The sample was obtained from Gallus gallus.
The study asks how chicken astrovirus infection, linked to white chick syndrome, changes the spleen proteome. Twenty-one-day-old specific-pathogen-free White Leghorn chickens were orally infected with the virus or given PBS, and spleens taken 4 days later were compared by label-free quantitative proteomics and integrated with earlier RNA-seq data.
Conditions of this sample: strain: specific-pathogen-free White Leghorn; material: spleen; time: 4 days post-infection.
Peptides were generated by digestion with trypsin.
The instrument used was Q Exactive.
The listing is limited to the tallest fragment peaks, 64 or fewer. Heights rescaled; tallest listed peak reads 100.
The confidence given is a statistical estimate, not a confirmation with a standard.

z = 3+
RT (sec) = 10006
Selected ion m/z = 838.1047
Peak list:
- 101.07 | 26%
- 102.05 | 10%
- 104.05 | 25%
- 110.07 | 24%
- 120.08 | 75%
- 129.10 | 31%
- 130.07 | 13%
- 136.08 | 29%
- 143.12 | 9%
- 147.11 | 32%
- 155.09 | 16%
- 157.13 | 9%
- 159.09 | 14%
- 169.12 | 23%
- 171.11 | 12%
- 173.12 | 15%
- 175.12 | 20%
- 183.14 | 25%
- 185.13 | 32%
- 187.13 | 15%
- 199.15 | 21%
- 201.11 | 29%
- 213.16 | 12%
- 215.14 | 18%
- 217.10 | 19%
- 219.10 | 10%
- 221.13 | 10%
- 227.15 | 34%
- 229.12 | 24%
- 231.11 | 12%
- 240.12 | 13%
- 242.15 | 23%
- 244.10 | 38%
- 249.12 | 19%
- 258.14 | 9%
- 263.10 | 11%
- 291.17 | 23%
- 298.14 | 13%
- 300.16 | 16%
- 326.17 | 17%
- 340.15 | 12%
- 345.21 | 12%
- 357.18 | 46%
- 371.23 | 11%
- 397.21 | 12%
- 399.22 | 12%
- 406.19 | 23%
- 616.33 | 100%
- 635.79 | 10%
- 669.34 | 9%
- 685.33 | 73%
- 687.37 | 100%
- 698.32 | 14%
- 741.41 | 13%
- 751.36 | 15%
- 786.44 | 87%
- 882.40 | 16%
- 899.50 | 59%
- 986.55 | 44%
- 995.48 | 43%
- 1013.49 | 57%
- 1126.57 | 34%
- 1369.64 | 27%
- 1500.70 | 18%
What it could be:
1. VMAQHMTTILQDMLLVAPIDGSK (high)
Formula: C109H186N28O33S3; Calculated mass: 2511.2899 Da; Backbone bonds with an ion: 10 of 22; Measured neutral mass: 2511.292 Da
Fragment matches:
- y1, 147.11
- y3, 291.17
- y4, 406.19
- y6, 616.33
- y7, 687.37
- y8, 786.44
- b9, 1013.49
- b10, 1126.57
- b12^2+, 685.33
- b13, 1500.70
- y1-H2O, 129.10
- y6-NH3^2+, 300.16
- y14-H2O^2+, 741.41
- b8-H2O, 882.40
- b9-H2O, 995.48
- int VA-CO, 143.12
- int VA, 171.11
- int LV, 213.16
- int TI, 215.14
- int LQ, 242.15
- int PID, 326.17
- int LQD, 357.18
- int APID, 397.21
- imm(Q), 101.07
- imm(M), 104.05
- imm(H), 110.07